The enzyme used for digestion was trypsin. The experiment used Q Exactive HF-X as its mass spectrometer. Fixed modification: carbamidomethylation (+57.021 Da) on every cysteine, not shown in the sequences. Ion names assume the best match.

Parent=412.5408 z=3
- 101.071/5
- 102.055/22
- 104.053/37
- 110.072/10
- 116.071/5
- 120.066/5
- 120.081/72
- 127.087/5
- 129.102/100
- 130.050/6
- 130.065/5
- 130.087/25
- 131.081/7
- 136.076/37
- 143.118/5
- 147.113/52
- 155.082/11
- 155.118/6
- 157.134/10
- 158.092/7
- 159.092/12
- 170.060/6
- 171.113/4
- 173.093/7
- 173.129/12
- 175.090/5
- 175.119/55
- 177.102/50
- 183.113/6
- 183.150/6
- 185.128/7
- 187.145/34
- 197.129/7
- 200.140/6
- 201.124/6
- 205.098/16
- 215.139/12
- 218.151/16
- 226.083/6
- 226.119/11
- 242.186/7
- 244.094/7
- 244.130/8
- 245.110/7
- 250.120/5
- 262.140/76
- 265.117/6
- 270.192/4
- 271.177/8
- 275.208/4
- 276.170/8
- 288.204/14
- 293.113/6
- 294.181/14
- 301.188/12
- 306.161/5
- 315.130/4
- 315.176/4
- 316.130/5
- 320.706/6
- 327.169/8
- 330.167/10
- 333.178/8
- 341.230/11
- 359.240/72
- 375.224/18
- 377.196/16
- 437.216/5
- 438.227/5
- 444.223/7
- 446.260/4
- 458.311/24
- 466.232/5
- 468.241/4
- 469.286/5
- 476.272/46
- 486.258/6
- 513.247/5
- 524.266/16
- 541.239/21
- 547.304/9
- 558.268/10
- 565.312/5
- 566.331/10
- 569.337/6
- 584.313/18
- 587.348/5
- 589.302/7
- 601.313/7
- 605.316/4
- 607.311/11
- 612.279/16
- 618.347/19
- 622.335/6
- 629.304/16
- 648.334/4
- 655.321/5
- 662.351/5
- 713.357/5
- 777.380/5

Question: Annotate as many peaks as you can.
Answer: 102.055 is imm. E; 104.053 is imm. M; 129.102 is y_1-H2O; 130.087 is y_1-NH3; 147.113 is y_1; 158.092 is b_2²⁺; 159.092 is imm. W; 244.130 is y_2-H2O; 245.110 is y_2-NH3; 262.140 is y_2; 315.130 is internal ENA; 330.167 is internal TID; 375.224 is y_3; 444.223 is b_3; 476.272 is y_4; 541.239 is b_4-NH3; 558.268 is b_4; 589.302 is y_5-H2O; 601.313 is a_5; 607.311 is y_5; 612.279 is b_5-NH3; 629.304 is b_5

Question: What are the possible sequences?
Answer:
* KWENAMTIDK | 0.99

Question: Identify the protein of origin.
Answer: alpha-L-fucosidase (DPMN_120771, A0A9D4GP93, Dreissena polymorpha), residues 283 to 292 (not unique: other genes encoding it, 2).

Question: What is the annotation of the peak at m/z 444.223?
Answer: The peak at m/z 444.223 is the ion b_3, which here means the first 3 residues (KWE), charge 1+.

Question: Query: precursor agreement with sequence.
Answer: Expected m/z 412.5411; deviation -0.8 ppm.

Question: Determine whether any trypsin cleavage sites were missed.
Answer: Missed after K1; count 1.